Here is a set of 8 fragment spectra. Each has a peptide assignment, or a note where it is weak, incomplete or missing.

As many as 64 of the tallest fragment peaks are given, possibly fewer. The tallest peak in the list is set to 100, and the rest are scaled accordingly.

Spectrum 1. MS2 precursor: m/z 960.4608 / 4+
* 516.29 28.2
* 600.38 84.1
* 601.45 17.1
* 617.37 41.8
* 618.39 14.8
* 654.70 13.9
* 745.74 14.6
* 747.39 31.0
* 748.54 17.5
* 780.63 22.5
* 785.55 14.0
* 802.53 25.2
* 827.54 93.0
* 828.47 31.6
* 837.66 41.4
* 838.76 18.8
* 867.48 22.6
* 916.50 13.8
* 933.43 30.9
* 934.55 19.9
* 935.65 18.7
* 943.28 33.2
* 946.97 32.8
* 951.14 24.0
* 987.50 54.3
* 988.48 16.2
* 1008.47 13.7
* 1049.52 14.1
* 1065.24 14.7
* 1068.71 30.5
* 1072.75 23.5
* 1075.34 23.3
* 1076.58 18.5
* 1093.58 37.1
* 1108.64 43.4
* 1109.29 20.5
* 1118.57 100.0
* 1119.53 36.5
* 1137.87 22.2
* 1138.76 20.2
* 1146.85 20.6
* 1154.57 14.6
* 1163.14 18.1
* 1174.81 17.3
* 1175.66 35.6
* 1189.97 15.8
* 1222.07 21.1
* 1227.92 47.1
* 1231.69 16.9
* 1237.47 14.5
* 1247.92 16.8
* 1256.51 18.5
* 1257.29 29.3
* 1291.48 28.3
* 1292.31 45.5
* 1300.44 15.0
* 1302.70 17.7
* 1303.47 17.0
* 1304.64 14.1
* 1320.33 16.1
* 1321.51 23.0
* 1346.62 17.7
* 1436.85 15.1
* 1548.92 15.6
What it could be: no peptide assigned

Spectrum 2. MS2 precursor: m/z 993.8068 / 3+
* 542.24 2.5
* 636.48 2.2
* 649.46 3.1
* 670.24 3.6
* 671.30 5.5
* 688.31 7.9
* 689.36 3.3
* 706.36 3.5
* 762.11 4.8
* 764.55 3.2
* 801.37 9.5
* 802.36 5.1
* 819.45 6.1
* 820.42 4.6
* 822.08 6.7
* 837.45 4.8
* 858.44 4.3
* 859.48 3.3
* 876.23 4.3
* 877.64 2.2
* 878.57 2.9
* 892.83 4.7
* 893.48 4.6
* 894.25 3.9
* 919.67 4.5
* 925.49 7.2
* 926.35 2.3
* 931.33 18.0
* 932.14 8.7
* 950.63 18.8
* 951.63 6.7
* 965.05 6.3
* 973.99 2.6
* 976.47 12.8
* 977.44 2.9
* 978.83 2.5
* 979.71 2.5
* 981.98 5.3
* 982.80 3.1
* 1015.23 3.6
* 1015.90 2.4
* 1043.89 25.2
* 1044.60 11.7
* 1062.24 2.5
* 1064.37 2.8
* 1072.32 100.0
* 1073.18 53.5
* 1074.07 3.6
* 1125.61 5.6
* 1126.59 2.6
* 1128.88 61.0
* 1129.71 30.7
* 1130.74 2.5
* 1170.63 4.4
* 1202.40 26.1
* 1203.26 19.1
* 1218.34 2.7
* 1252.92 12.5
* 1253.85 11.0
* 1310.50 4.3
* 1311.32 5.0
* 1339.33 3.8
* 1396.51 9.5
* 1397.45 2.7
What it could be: no reliable match

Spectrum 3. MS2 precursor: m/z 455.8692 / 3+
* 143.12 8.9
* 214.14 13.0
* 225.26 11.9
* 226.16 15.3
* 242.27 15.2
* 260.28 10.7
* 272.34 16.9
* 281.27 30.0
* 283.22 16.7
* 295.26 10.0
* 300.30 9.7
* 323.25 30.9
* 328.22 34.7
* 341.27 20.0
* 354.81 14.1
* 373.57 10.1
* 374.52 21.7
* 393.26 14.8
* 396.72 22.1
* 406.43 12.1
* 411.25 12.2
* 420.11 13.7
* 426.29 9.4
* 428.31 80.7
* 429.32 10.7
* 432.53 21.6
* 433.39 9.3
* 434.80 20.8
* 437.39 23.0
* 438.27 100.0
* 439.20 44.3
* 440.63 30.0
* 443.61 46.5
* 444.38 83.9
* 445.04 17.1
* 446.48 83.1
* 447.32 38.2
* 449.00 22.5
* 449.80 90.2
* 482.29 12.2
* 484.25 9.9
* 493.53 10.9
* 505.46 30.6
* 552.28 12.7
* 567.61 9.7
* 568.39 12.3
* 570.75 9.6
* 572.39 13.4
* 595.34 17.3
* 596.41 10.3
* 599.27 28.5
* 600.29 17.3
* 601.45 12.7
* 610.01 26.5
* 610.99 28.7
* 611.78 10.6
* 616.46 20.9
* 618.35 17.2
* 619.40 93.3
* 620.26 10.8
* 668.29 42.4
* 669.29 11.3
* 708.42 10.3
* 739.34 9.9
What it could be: unknown

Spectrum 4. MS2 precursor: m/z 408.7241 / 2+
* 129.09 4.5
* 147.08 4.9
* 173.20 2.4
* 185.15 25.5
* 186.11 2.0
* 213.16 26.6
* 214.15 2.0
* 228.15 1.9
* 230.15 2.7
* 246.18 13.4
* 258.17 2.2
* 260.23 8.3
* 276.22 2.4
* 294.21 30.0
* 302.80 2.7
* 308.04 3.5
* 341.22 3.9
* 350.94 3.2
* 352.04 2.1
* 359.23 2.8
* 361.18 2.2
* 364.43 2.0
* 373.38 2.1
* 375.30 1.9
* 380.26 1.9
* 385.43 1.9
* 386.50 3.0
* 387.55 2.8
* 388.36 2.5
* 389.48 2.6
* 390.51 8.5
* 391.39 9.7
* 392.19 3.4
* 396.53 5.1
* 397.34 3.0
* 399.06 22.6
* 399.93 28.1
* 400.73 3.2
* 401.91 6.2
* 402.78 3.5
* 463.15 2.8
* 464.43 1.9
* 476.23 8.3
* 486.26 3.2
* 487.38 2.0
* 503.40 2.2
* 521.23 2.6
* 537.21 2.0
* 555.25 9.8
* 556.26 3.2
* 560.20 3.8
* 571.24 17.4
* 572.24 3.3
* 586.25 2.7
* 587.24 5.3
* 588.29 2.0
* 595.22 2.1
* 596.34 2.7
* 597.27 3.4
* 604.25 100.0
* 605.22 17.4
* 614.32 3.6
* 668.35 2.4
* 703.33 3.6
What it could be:
1. LVQDDVK, fairly high, 90%
Modifications: none; Formula: C35H61N9O13; Order not shown by the fragments: none
Fragment ions:
* 129.09 4.5 = y1-H2O
* 147.08 4.9 = y1
* 173.20 2.4 = unassigned
* 185.15 25.5 = a2
* 186.11 2.0 = unassigned
* 213.16 26.6 = b2
* 214.15 2.0 = unassigned
* 228.15 1.9 = y2-H2O
* 230.15 2.7 = unassigned
* 246.18 13.4 = y2
* 258.17 2.2 = unassigned
* 260.23 8.3 = unassigned
* 276.22 2.4 = unassigned
* 294.21 30.0 = unassigned
* 302.80 2.7 = unassigned
* 308.04 3.5 = unassigned
* 341.22 3.9 = b3
* 350.94 3.2 = unassigned
* 352.04 2.1 = unassigned
* 359.23 2.8 = unassigned
* 361.18 2.2 = y3
* 364.43 2.0 = unassigned
* 373.38 2.1 = unassigned
* 375.30 1.9 = unassigned
* 380.26 1.9 = unassigned
* 385.43 1.9 = unassigned
* 386.50 3.0 = unassigned
* 387.55 2.8 = unassigned
* 388.36 2.5 = unassigned
* 389.48 2.6 = unassigned
* 390.51 8.5 = unassigned
* 391.39 9.7 = unassigned
* 392.19 3.4 = unassigned
* 396.53 5.1 = unassigned
* 397.34 3.0 = unassigned
* 399.06 22.6 = unassigned
* 399.93 28.1 = prec-H2O++
* 400.73 3.2 = unassigned
* 401.91 6.2 = unassigned
* 402.78 3.5 = unassigned
* 463.15 2.8 = unassigned
* 464.43 1.9 = unassigned
* 476.23 8.3 = y4
* 486.26 3.2 = unassigned
* 487.38 2.0 = unassigned
* 503.40 2.2 = unassigned
* 521.23 2.6 = unassigned
* 537.21 2.0 = unassigned
* 555.25 9.8 = unassigned
* 556.26 3.2 = unassigned
* 560.20 3.8 = unassigned
* 571.24 17.4 = b5
* 572.24 3.3 = b5 iso1
* 586.25 2.7 = y5-H2O
* 587.24 5.3 = y5-NH3
* 588.29 2.0 = y5-NH3 iso1
* 595.22 2.1 = unassigned
* 596.34 2.7 = unassigned
* 597.27 3.4 = unassigned
* 604.25 100.0 = y5
* 605.22 17.4 = y5 iso1
* 614.32 3.6 = unassigned
* 668.35 2.4 = unassigned
* 703.33 3.6 = y6

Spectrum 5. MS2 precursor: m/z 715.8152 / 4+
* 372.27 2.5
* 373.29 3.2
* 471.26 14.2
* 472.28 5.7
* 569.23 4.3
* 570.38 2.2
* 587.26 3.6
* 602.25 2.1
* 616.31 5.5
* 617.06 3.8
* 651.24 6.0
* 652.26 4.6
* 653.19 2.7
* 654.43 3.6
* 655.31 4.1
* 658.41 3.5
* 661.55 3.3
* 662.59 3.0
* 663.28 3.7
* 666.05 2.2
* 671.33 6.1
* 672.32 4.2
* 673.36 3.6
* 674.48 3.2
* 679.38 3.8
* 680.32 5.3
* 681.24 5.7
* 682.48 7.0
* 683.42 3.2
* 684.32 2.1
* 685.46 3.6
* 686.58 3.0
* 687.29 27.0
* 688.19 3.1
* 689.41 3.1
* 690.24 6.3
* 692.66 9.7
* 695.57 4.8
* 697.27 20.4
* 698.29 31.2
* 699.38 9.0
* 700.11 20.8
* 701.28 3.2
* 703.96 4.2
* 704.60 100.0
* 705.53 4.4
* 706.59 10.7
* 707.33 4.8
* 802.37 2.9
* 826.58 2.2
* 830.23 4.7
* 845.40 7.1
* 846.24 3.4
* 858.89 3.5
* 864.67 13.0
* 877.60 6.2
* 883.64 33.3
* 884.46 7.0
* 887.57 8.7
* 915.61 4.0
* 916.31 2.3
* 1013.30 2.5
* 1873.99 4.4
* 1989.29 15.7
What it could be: unknown

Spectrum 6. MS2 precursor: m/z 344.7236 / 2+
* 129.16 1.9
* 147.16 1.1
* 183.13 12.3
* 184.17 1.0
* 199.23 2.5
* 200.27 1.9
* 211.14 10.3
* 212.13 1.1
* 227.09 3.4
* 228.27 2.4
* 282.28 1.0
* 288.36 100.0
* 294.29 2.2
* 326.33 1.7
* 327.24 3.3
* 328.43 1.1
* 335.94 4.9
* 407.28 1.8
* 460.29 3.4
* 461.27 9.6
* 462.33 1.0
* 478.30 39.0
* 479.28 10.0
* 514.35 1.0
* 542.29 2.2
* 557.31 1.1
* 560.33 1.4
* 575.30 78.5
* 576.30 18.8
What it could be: no reliable match

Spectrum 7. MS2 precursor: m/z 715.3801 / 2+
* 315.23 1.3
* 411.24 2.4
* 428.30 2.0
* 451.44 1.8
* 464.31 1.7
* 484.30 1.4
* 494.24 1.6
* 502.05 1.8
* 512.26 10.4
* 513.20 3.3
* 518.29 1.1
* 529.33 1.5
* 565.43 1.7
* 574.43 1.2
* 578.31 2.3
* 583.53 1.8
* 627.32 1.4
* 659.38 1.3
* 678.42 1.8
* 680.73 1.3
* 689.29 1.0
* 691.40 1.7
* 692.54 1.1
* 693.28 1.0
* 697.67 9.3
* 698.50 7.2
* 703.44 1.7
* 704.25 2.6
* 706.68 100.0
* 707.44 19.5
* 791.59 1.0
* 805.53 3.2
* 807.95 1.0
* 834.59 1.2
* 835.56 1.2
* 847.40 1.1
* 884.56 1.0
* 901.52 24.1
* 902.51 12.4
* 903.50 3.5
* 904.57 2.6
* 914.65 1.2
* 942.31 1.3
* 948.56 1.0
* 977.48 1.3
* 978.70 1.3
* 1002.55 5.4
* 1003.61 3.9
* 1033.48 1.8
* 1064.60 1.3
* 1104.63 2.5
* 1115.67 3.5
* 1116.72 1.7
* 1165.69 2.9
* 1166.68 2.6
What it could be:
1. TYTSGELLTGFLK, fairly high, 85%
2. QWLTPLLNGEMK, very low, 5%
Modifications: none; Formula: C66H104N14O21; Order not shown by the fragments: T1-Y2, T3-K13
Fragment ions for the leading candidate:
* 315.23 1.3 = unassigned
* 411.24 2.4 = unassigned
* 428.30 2.0 = unassigned
* 451.44 1.8 = unassigned
* 464.31 1.7 = unassigned
* 484.30 1.4 = unassigned
* 494.24 1.6 = unassigned
* 502.05 1.8 = unassigned
* 512.26 10.4 = unassigned
* 513.20 3.3 = unassigned
* 518.29 1.1 = unassigned
* 529.33 1.5 = unassigned
* 565.43 1.7 = unassigned
* 574.43 1.2 = unassigned
* 578.31 2.3 = unassigned
* 583.53 1.8 = unassigned
* 627.32 1.4 = unassigned
* 659.38 1.3 = unassigned
* 678.42 1.8 = unassigned
* 680.73 1.3 = unassigned
* 689.29 1.0 = unassigned
* 691.40 1.7 = unassigned
* 692.54 1.1 = unassigned
* 693.28 1.0 = unassigned
* 697.67 9.3 = unassigned
* 698.50 7.2 = unassigned
* 703.44 1.7 = unassigned
* 704.25 2.6 = unassigned
* 706.68 100.0 = prec-H2O++
* 707.44 19.5 = unassigned
* 791.59 1.0 = unassigned
* 805.53 3.2 = unassigned
* 807.95 1.0 = unassigned
* 834.59 1.2 = unassigned
* 835.56 1.2 = unassigned
* 847.40 1.1 = unassigned
* 884.56 1.0 = unassigned
* 901.52 24.1 = unassigned
* 902.51 12.4 = unassigned
* 903.50 3.5 = unassigned
* 904.57 2.6 = unassigned
* 914.65 1.2 = unassigned
* 942.31 1.3 = unassigned
* 948.56 1.0 = unassigned
* 977.48 1.3 = unassigned
* 978.70 1.3 = unassigned
* 1002.55 5.4 = unassigned
* 1003.61 3.9 = unassigned
* 1033.48 1.8 = unassigned
* 1064.60 1.3 = unassigned
* 1104.63 2.5 = unassigned
* 1115.67 3.5 = unassigned
* 1116.72 1.7 = unassigned
* 1165.69 2.9 = y11
* 1166.68 2.6 = y11 iso1

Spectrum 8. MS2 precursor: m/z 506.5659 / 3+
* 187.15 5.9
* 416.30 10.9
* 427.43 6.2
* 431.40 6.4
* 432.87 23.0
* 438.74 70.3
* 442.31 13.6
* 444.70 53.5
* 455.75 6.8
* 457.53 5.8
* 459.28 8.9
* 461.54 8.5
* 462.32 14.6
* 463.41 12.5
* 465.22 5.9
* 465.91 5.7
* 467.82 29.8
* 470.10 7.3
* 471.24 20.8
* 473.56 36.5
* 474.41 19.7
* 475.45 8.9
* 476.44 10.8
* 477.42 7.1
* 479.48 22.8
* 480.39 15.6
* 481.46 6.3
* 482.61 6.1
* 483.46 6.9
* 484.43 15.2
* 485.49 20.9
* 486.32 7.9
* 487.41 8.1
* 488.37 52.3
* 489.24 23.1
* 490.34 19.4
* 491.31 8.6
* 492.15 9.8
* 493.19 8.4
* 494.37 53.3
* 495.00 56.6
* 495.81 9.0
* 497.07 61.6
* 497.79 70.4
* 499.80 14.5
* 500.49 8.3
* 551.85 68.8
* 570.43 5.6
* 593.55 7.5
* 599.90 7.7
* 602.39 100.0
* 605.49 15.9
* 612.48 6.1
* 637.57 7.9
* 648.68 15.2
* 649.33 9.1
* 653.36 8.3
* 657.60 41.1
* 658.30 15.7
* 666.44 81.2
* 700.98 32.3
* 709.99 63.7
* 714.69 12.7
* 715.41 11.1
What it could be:
1. VSQTGQEMHM[Oxidation]TPR, medium, 70%
2. VSQTGQEM[Oxidation]HMTPR, very low, 10%
Fragment ions for the leading candidate:
* 187.15 5.9 = b2
* 416.30 10.9 = b4
* 427.43 6.2 = unassigned
* 431.40 6.4 = b8++
* 432.87 23.0 = unassigned
* 438.74 70.3 = unassigned
* 442.31 13.6 = unassigned
* 444.70 53.5 = y11+++
* 455.75 6.8 = unassigned
* 457.53 5.8 = unassigned
* 459.28 8.9 = y7++
* 461.54 8.5 = unassigned
* 462.32 14.6 = unassigned
* 463.41 12.5 = unassigned
* 465.22 5.9 = unassigned
* 465.91 5.7 = unassigned
* 467.82 29.8 = unassigned
* 470.10 7.3 = unassigned
* 471.24 20.8 = unassigned
* 473.56 36.5 = unassigned
* 474.41 19.7 = unassigned
* 475.45 8.9 = unassigned
* 476.44 10.8 = unassigned
* 477.42 7.1 = unassigned
* 479.48 22.8 = unassigned
* 480.39 15.6 = unassigned
* 481.46 6.3 = unassigned
* 482.61 6.1 = unassigned
* 483.46 6.9 = unassigned
* 484.43 15.2 = unassigned
* 485.49 20.9 = unassigned
* 486.32 7.9 = unassigned
* 487.41 8.1 = unassigned
* 488.37 52.3 = unassigned
* 489.24 23.1 = unassigned
* 490.34 19.4 = unassigned
* 491.31 8.6 = unassigned
* 492.15 9.8 = unassigned
* 493.19 8.4 = unassigned
* 494.37 53.3 = unassigned
* 495.00 56.6 = unassigned
* 495.81 9.0 = unassigned
* 497.07 61.6 = unassigned
* 497.79 70.4 = unassigned
* 499.80 14.5 = b9++
* 500.49 8.3 = unassigned
* 551.85 68.8 = y9++
* 570.43 5.6 = unassigned
* 593.55 7.5 = unassigned
* 599.90 7.7 = unassigned
* 602.39 100.0 = y10++
* 605.49 15.9 = unassigned
* 612.48 6.1 = unassigned
* 637.57 7.9 = unassigned
* 648.68 15.2 = unassigned
* 649.33 9.1 = unassigned
* 653.36 8.3 = unassigned
* 657.60 41.1 = unassigned
* 658.30 15.7 = unassigned
* 666.44 81.2 = y11++
* 700.98 32.3 = unassigned
* 709.99 63.7 = y12++
* 714.69 12.7 = unassigned
* 715.41 11.1 = unassigned

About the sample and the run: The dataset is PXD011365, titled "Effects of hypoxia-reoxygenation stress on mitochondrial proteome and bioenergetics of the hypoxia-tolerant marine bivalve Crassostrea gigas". Sample source (organism): Magallana gigas. Proteolysis: trypsin. Low-resolution MS/MS; allow 0.5 m/z on fragment masses.